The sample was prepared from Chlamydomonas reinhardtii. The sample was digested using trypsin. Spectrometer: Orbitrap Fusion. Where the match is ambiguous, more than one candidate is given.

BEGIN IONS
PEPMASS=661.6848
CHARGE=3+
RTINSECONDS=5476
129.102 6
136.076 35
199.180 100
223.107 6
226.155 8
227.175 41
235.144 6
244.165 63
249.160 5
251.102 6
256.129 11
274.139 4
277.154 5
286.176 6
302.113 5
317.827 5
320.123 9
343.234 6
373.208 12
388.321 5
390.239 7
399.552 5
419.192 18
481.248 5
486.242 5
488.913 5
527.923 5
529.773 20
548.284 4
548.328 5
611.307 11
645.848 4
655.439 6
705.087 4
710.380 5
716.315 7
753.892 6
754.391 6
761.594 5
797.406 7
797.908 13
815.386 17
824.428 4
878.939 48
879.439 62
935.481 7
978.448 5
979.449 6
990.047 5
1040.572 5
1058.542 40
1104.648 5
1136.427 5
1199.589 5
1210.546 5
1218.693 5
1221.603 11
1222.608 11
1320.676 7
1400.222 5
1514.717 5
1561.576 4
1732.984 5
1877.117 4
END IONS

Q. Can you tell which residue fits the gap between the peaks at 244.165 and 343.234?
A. The residue matching the gap of 99.069 is valine (V), residue mass 99.068.

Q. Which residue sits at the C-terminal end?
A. Lysine, symbol K.

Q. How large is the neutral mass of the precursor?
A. Neutral mass = 3 × (m/z − 1.00728) = 1982.033 Da.

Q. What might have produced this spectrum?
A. ILYSSVVYPHNYGFVPK (0.99)

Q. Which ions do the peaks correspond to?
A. 129.102 y1-H2O+; 136.076 imm. Y; 199.180 a2+; 223.107 internal YS-CO; 226.155 y2-H2O+; 227.175 b2+; 244.165 y2+; 249.160 internal LY-CO; 251.102 internal YS; 256.129 internal SSV-H2O; 274.139 internal SSV; 277.154 internal LY; 286.176 internal SVV; 343.234 y3+; 373.208 internal SSVV; 390.239 b3+; 481.248 y8++; 529.773 y9++; 611.307 y10++; 710.380 y6+; 716.315 internal PHNYGF; 753.892 y13++; 754.391 y13++ iso1; 797.406 y14++; 824.428 y7+; 878.939 y15++; 879.439 y15++ iso1; 935.481 y16++; 1058.542 y9+; 1221.603 y10+; 1222.608 y10+ iso1; 1320.676 y11+

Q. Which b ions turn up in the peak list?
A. b2 and b3.